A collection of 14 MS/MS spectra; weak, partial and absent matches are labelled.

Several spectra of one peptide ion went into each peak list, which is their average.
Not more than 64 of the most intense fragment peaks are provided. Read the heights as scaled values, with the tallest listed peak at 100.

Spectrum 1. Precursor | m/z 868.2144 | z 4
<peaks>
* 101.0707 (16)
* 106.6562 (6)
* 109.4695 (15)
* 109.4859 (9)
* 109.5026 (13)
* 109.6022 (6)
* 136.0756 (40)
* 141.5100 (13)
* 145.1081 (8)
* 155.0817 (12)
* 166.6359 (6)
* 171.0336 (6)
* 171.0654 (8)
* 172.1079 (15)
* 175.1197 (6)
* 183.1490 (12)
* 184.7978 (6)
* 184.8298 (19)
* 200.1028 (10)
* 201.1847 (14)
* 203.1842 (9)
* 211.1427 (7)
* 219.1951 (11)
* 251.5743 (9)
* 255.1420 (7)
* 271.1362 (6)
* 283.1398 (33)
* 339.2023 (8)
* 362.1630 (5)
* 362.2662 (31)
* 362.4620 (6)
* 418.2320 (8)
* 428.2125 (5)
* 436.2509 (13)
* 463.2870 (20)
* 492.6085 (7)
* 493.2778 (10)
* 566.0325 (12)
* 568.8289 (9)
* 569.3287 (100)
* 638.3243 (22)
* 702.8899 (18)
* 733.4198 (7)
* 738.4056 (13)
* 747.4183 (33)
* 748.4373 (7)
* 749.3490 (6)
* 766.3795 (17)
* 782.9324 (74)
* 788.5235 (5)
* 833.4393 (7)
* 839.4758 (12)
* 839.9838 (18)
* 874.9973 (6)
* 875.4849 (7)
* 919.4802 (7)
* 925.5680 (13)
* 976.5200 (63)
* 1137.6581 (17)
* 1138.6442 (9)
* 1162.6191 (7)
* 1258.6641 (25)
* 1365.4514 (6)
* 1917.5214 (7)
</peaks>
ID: (itraq8)-MGK(itraq8)PDPSTAALAQAYTPGQPIQGYGVSR
Confidence: 99%
Bonds covered: 14 of 27
Fragment ions:
m/z 175.12: y1+
m/z 418.23: y4+
m/z 638.32: y6+
m/z 766.38: y7+
m/z 976.52: y9+
m/z 1258.66: y12+
m/z 436.25: b1+
m/z 493.28: b2+
m/z 925.57: b3+
m/z 463.29: b3++
m/z 1137.66: b5+
m/z 569.33: b5++
m/z 747.42: b9++
m/z 782.93: b10++
m/z 839.48: b11++
m/z 875.00: b12++
m/z 172.11: y3-H2O++
m/z 749.35: y7-NH3+
m/z 702.89: b8-H2O++
m/z 738.41: b9-H2O++
m/z 155.08: int(PG)
m/z 183.15: int(PI-CO)
m/z 200.10: int(AQ)
m/z 211.14: int(PI)
m/z 271.14: int(AQA)
m/z 283.14: int(PGQ)
m/z 339.20: int(QPI)
m/z 428.21: int(PSTAA)
m/z 101.07: Q immonium
m/z 136.08: Y immonium
m/z 839.98: b11++ isotope
m/z 875.48: b12++ isotope
m/z 1138.64: b5+ isotope

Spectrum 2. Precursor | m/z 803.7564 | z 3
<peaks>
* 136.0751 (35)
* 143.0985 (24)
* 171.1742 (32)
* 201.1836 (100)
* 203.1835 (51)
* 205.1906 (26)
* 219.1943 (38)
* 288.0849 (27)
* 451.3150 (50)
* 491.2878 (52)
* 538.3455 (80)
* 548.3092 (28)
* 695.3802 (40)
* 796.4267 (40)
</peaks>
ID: (itraq8)-WGFTVDGDDLFQSVSK(itraq8)
Confidence: 90%
Bonds covered: 6 of 15
Fragment ions:
m/z 451.32: y1+
m/z 538.35: y2+
m/z 491.29: b1+
m/z 548.31: b2+
m/z 695.38: b3+
m/z 796.43: b4+
m/z 288.08: int(DGD)

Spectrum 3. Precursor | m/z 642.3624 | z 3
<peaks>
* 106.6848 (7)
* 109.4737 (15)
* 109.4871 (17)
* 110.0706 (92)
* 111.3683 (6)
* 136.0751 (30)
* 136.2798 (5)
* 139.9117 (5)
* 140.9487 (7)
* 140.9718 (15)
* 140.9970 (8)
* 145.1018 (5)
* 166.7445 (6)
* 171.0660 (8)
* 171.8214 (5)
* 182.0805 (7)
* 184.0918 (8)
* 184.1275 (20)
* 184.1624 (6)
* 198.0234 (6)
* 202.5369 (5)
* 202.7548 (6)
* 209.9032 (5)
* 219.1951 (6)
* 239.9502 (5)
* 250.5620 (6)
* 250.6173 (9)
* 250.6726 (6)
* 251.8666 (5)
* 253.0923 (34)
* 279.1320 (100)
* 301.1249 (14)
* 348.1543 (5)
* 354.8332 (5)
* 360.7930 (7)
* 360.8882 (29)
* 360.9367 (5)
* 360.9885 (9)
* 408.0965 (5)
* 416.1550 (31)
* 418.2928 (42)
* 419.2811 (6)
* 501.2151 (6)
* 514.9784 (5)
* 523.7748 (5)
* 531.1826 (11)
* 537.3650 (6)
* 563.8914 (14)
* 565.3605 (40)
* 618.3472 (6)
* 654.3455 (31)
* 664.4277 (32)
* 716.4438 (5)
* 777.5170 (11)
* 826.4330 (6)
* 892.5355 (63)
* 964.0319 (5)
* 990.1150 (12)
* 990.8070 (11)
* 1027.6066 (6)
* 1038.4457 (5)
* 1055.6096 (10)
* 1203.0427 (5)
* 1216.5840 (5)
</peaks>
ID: (itraq8)-LFVLDYHDLLLPY
Confidence: 99%
Bonds covered: 9 of 12
Fragment ions:
m/z 182.08: y1+
m/z 279.13: y2+
m/z 418.29: b1+
m/z 565.36: b2+
m/z 664.43: b3+
m/z 777.52: b4+
m/z 892.54: b5+
m/z 1055.61: b6+
m/z 654.35: b8++
m/z 537.37: a2+
m/z 1027.61: a6+
m/z 253.09: int(HD)
m/z 301.12: int(YH)
m/z 416.16: int(DYH)
m/z 531.18: int(DYHD)
m/z 110.07: H immonium
m/z 136.08: Y immonium

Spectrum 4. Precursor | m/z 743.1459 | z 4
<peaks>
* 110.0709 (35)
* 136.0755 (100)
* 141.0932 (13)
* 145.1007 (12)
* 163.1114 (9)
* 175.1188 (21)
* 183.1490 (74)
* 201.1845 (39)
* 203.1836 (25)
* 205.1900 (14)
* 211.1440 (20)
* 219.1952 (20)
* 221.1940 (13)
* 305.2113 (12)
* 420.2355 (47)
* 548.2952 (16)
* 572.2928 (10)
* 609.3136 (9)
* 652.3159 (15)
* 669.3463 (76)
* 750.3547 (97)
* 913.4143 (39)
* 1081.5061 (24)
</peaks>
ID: (itraq8)-DQSDYVSIPIEGPYK(itraq8)PPHYR
Confidence: 90%
Bonds covered: 7 of 19
Fragment ions:
m/z 175.12: y1+
m/z 572.29: y4+
m/z 669.35: y5+
m/z 420.24: b1+
m/z 548.30: b2+
m/z 750.35: b4+
m/z 913.41: b5+
m/z 652.32: y5-NH3+
m/z 1081.51: b7-H2O+
m/z 183.15: int(IP-CO)
m/z 211.14: int(IP)
m/z 110.07: H immonium
m/z 136.08: Y immonium
m/z 305.21: cleaved tag

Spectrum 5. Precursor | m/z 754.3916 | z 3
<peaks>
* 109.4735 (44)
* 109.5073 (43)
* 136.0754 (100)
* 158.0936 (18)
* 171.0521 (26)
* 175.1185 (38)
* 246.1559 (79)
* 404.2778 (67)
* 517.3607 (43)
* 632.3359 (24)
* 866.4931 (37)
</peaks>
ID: (itraq8)-VLFSDVSAYEVDLGTDAR
Confidence: 90%
Bonds covered: 6 of 17
Fragment ions:
m/z 175.12: y1+
m/z 246.16: y2+
m/z 632.34: y6+
m/z 404.28: b1+
m/z 517.36: b2+
m/z 866.49: b5+
m/z 158.09: y1-NH3+
m/z 136.08: Y immonium

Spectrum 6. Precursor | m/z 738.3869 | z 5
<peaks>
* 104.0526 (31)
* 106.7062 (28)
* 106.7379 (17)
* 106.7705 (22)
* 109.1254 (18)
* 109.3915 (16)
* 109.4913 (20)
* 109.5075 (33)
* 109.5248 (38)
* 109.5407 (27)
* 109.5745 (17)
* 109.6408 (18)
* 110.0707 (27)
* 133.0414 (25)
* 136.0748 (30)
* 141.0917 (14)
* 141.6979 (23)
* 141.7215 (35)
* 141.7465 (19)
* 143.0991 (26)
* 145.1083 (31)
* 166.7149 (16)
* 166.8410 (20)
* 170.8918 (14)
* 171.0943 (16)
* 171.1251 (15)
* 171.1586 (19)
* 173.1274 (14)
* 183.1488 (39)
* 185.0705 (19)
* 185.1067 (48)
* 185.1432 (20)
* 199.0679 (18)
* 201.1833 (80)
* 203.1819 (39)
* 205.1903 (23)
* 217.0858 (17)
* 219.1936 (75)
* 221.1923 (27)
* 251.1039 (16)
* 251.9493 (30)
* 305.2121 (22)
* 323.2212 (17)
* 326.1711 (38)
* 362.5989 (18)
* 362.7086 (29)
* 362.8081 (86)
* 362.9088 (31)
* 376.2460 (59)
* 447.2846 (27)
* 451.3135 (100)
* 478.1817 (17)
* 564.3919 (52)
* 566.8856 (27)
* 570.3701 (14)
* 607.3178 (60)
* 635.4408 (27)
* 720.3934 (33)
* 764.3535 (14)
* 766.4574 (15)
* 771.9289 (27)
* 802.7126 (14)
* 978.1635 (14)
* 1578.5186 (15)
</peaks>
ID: (itraq8)-AAC(cam)LMQMK(itraq8)PIDYESVISEC(cam)SMALK(itraq8)
Confidence: 90%
Bonds covered: 9 of 23
Fragment ions:
m/z 451.31: y1+
m/z 564.39: y2+
m/z 635.44: y3+
m/z 766.46: y4+
m/z 376.25: b1+
m/z 447.28: b2+
m/z 607.32: b3+
m/z 720.39: b4+
m/z 771.93: b8++
m/z 326.17: int(PID)
m/z 104.05: M immonium
m/z 133.04: C(cam) immonium
m/z 136.07: Y immonium
m/z 305.21: cleaved tag

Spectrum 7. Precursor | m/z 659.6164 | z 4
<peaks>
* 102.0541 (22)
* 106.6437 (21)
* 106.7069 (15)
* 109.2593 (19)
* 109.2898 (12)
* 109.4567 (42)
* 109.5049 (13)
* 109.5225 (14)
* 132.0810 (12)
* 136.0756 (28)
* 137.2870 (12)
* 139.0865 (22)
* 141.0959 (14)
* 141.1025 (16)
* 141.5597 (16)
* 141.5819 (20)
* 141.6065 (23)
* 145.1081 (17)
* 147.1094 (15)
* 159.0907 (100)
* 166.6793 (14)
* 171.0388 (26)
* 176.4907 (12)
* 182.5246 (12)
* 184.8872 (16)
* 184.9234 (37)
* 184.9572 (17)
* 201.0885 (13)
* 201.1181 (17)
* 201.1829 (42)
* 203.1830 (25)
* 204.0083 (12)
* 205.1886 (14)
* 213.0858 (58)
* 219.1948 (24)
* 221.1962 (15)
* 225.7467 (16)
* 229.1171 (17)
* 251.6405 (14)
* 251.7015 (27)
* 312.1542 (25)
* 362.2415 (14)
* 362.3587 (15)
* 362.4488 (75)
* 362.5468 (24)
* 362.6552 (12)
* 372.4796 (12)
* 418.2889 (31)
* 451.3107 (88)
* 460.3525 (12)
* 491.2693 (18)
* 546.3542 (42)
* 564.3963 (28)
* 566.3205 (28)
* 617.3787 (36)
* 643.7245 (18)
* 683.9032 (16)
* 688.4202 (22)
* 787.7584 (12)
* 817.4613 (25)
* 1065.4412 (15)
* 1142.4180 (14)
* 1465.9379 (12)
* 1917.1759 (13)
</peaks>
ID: (itraq8)-LQAAELDAEWPDVESLIK(itraq8)
Confidence: 90%
Bonds covered: 7 of 17
Fragment ions:
m/z 451.31: y1+
m/z 564.40: y2+
m/z 418.29: b1+
m/z 546.35: b2+
m/z 617.38: b3+
m/z 688.42: b4+
m/z 817.46: b5+
m/z 312.15: int(PDV)
m/z 102.05: E immonium
m/z 159.09: W immonium

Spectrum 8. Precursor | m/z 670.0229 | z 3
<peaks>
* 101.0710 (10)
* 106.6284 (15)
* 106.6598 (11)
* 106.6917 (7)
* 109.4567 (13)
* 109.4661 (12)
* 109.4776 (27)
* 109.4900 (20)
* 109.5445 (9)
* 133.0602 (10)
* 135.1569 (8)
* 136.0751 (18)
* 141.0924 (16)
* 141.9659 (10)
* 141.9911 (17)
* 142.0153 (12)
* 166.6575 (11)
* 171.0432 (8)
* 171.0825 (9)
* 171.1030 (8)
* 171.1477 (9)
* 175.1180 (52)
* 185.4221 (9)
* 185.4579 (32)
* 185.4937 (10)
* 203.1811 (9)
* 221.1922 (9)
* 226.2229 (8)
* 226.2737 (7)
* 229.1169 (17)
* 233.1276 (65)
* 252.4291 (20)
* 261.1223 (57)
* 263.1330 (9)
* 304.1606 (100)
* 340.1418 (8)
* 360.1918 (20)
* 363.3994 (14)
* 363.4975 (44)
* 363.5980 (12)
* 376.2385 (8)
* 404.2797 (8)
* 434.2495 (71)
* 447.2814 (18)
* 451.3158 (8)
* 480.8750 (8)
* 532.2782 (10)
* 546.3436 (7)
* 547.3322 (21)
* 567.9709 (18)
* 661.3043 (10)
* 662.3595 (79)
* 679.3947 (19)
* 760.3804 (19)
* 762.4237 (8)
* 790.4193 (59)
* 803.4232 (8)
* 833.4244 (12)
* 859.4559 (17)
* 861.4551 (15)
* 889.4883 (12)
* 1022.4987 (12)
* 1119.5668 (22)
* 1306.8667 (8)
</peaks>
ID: (itraq8)-ELDQVPYVVELDER
Confidence: 99%
Bonds covered: 12 of 13
Fragment ions:
m/z 175.12: y1+
m/z 304.16: y2+
m/z 532.28: y4+
m/z 661.30: y5+
m/z 760.38: y6+
m/z 859.46: y7+
m/z 1022.50: y8+
m/z 1119.57: y9+
m/z 434.25: b1+
m/z 547.33: b2+
m/z 662.36: b3+
m/z 790.42: b4+
m/z 889.49: b5+
m/z 762.42: a4+
m/z 229.12: int(LD)
m/z 233.13: int(PY-CO)
m/z 261.12: int(PY)
m/z 263.13: int(YV)
m/z 360.19: int(VPY)
m/z 101.07: Q immonium
m/z 136.08: Y immonium

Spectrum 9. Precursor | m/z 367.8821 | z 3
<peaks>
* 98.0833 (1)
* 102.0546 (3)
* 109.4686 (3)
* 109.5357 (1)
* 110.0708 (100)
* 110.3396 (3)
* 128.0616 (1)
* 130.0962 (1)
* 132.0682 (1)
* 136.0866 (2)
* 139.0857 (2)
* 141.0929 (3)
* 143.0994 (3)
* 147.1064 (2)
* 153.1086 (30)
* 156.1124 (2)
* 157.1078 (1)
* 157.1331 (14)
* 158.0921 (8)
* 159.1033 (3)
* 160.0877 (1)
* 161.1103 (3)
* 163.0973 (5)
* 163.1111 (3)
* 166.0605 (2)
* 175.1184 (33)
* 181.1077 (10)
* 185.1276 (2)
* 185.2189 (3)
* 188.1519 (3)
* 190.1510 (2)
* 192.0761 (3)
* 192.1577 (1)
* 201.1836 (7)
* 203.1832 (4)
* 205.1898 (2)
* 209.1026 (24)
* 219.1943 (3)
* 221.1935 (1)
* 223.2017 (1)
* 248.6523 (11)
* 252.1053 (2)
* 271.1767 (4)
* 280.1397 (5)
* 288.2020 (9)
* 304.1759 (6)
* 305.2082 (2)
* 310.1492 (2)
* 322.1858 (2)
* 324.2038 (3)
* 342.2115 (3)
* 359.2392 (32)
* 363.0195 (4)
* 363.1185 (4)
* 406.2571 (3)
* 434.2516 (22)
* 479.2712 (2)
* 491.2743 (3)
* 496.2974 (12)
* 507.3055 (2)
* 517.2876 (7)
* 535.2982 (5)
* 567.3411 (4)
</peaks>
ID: (itraq8)-ETAHAIR
Confidence: 99%
Bonds covered: 6 of 6
Fragment ions:
m/z 175.12: y1+
m/z 288.20: y2+
m/z 359.24: y3+
m/z 496.30: y4+
m/z 248.65: y4++
m/z 434.25: b1+
m/z 535.30: b2+
m/z 157.11: y1-H2O+
m/z 158.09: y1-NH3+
m/z 271.18: y2-NH3+
m/z 342.21: y3-NH3+
m/z 479.27: y4-NH3+
m/z 517.29: b2-H2O+
m/z 406.26: a1+
m/z 507.31: a2+
m/z 157.13: int(AI-CO)
m/z 181.11: int(AH-CO)
m/z 185.13: int(AI)
m/z 209.10: int(AH)
m/z 280.14: int(AHA)
m/z 310.15: int(TAH)
m/z 322.19: int(HAI)
m/z 102.05: E immonium
m/z 110.07: H immonium
m/z 305.21: cleaved tag

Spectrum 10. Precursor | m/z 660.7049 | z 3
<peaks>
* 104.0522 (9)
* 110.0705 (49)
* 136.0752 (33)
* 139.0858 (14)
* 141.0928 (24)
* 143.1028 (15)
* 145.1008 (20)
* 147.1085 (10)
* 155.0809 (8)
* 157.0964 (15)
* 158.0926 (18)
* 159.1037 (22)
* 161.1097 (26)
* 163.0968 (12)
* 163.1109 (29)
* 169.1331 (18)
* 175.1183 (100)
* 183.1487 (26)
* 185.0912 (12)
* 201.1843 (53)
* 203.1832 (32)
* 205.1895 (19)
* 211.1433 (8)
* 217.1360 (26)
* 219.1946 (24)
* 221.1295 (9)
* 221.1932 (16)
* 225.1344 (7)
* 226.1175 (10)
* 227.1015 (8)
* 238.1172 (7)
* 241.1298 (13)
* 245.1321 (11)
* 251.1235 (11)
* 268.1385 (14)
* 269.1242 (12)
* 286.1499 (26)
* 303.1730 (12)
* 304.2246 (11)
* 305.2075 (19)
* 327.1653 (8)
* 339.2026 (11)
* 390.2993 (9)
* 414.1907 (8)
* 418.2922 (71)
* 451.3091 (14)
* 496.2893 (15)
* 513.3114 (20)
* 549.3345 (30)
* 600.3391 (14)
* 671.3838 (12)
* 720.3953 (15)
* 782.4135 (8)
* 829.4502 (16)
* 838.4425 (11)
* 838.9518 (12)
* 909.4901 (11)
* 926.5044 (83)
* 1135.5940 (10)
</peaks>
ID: (itraq8)-LMFTTRPGTASPIQR
Confidence: 99%
Bonds covered: 9 of 14
Fragment ions:
m/z 175.12: y1+
m/z 303.17: y2+
m/z 513.31: y4+
m/z 600.34: y5+
m/z 671.38: y6+
m/z 829.45: y8+
m/z 926.50: y9+
m/z 418.29: b1+
m/z 549.33: b2+
m/z 158.09: y1-NH3+
m/z 286.15: y2-NH3+
m/z 496.29: y4-NH3+
m/z 909.49: y9-NH3+
m/z 390.30: a1+
m/z 327.17: int(PGTA)
m/z 339.20: int(PIQ)
m/z 414.19: int(PGTAS)
m/z 104.05: M immonium
m/z 305.21: cleaved tag

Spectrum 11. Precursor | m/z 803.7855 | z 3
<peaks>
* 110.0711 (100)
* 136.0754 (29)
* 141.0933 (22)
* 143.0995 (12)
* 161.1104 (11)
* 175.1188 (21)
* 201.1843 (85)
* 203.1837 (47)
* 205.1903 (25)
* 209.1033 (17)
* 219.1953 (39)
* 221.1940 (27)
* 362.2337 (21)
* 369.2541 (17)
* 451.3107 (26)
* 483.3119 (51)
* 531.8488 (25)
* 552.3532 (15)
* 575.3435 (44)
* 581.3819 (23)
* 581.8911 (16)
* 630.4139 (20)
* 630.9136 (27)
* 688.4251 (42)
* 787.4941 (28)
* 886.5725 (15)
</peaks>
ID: (itraq8)-GVNLVVYEGEVHAVMGK(itraq8)
Confidence: 90%
Bonds covered: 6 of 16
Fragment ions:
m/z 451.31: y1+
m/z 362.23: b1+
m/z 575.34: b3+
m/z 688.43: b4+
m/z 787.49: b5+
m/z 886.57: b6+
m/z 110.07: H immonium
m/z 136.08: Y immonium

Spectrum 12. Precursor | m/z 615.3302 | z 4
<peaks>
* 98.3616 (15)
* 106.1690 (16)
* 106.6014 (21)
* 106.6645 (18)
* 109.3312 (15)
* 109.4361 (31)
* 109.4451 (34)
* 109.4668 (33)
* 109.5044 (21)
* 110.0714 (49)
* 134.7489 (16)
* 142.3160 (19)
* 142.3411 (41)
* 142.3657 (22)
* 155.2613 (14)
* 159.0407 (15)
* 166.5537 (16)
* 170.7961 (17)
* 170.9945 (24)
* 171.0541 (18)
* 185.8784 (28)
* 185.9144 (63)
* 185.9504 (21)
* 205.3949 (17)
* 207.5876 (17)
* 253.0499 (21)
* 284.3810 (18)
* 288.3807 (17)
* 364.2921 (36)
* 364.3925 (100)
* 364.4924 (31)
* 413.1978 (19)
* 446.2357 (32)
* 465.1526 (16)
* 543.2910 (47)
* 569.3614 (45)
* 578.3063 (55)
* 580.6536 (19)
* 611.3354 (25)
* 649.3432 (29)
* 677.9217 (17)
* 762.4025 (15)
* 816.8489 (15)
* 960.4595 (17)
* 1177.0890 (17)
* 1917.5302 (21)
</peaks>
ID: (itraq8)-GTDALAAALAHLSGFSQPPSSR
Confidence: 60%
Fragment ions:
m/z 446.24: y4+
m/z 543.29: y5+
m/z 578.31: b3+
m/z 649.34: b4+
m/z 110.07: H immonium

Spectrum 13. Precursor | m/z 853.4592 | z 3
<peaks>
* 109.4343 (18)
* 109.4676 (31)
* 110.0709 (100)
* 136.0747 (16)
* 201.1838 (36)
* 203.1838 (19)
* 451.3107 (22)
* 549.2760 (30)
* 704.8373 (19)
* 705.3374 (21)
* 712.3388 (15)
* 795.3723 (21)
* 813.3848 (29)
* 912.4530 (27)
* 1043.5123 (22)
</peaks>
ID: (itraq8)-EDYTVMHLDLASLESVK(itraq8)
Confidence: 90%
Bonds covered: 6 of 16
Fragment ions:
m/z 451.31: y1+
m/z 549.28: b2+
m/z 712.34: b3+
m/z 813.38: b4+
m/z 912.45: b5+
m/z 704.84: b9++
m/z 795.37: b4-H2O+
m/z 110.07: H immonium
m/z 136.07: Y immonium
m/z 705.34: b9++ isotope

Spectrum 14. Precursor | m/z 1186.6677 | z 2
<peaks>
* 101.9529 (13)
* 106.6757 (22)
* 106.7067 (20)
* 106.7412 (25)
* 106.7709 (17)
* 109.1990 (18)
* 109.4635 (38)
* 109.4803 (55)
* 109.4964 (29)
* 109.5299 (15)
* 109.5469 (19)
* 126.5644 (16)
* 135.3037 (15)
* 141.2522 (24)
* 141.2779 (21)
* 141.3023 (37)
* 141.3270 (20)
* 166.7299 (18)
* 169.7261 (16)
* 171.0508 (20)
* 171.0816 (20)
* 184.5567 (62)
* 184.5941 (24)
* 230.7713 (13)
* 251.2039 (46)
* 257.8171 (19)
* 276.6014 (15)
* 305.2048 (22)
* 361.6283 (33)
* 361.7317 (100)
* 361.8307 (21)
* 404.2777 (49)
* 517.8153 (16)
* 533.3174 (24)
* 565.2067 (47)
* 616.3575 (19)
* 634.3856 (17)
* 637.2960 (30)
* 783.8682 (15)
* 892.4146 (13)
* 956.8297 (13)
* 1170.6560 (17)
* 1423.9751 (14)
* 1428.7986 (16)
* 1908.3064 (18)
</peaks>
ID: (itraq8)-VETLLNLDTK(itraq8)PYSDR
Confidence: 90%
Bonds covered: 5 of 14
Fragment ions:
m/z 637.30: y5+
m/z 1170.66: y7+
m/z 404.28: b1+
m/z 533.32: b2+
m/z 634.39: b3+
m/z 616.36: b3-H2O+

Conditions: Sample: Arabidopsis thaliana. Ion dissociation was performed by HCD.